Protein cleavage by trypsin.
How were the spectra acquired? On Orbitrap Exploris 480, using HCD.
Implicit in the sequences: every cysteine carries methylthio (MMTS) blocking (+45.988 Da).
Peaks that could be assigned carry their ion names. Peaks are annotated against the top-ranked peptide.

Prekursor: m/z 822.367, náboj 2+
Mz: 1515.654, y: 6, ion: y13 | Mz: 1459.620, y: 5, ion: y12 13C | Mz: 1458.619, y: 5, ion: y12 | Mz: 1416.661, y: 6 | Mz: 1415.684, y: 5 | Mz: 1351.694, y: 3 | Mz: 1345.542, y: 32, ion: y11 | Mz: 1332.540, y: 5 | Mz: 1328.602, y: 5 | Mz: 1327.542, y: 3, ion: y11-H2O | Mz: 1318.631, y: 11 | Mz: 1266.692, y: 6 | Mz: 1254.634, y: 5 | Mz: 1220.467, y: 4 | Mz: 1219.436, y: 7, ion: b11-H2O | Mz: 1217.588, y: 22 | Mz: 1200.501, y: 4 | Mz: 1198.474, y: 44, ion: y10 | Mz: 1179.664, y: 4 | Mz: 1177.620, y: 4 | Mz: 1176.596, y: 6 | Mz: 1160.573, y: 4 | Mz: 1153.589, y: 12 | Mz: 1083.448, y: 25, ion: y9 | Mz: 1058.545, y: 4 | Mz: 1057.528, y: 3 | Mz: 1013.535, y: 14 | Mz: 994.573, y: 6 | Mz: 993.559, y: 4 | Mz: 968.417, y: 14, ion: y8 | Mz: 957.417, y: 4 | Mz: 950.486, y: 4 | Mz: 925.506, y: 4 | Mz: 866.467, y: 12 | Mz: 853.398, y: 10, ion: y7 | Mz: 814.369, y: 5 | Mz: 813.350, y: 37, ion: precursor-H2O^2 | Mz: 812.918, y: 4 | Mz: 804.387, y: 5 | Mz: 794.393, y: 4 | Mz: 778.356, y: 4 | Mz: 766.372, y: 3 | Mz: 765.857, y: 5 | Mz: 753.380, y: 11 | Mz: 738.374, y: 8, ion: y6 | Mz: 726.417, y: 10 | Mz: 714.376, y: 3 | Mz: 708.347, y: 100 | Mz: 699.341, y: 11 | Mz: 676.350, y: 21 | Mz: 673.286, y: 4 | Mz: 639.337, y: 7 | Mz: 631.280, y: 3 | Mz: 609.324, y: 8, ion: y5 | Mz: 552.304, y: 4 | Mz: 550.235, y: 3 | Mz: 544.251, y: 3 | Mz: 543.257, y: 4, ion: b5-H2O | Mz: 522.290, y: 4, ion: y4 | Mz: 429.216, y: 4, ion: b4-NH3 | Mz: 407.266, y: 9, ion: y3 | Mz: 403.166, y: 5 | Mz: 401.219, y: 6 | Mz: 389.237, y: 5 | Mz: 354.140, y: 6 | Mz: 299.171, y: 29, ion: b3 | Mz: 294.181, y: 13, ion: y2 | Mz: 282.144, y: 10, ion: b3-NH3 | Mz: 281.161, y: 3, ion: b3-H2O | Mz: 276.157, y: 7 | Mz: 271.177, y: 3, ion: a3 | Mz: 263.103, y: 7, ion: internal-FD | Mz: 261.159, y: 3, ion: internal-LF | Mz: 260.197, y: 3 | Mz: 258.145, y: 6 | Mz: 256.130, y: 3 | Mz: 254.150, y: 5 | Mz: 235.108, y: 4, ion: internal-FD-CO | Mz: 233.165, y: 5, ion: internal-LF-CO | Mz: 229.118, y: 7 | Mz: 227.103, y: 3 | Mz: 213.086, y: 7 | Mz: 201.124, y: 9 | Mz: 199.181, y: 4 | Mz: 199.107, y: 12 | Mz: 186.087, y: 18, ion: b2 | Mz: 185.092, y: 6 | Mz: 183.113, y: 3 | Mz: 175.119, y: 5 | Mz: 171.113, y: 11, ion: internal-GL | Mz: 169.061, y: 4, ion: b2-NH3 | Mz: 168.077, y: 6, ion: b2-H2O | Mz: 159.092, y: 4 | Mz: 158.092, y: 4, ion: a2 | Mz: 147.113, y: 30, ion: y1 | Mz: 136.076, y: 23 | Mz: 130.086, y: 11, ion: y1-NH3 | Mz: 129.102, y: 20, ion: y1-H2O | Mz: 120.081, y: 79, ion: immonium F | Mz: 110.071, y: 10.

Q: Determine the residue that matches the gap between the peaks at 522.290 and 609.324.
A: It works out to 87.034, which fits serine (S) (residue mass 87.032).

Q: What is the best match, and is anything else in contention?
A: QGLFDDDDESDLFK (90%)
Apparently also in the isolation window: LDPTGM(ox)FLNSYLEK [z=2] - b2 at 229.118, y2 at 276.157, y3 at 389.237, y4 at 552.304, b6 at 631.280, y5 at 639.337, y6 at 753.380, y7 at 866.467, y8 at 1013.535, y9 at 1160.573, y10 at 1217.588, y11 at 1318.631, y12 at 1415.684